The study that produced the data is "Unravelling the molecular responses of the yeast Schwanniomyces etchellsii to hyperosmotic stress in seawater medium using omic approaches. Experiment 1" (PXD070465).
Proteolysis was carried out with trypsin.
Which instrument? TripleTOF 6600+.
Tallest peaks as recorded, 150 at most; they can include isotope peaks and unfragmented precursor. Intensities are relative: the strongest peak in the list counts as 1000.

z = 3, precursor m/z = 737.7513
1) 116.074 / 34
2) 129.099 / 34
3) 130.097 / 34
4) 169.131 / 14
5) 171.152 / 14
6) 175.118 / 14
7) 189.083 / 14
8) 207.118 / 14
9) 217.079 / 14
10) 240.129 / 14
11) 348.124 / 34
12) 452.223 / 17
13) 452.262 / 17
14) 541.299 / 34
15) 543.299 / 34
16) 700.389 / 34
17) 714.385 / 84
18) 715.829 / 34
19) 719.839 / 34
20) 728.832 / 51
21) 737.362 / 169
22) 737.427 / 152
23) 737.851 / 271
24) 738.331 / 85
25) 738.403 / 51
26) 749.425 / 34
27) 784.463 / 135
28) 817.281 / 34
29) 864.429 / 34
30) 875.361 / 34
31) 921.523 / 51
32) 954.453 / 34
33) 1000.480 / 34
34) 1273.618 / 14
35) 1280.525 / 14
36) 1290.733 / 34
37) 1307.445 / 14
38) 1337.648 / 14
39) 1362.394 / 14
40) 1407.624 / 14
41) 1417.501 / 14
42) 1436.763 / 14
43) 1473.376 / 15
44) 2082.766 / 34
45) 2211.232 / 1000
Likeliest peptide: VPRPVAEKLNADHPLLTGQR (confidence 0.60); anything else (confidence 0.40)
Annotated peaks:
* 175.118 = y(1)
* 784.463 = y(7)
* 921.523 = y(8)
* 749.425 = b(7)
* 714.385 = b(13)²⁺
* 452.262 = y(8)-H2O²⁺
* 169.131 = a(2)
* 2211.232 = prec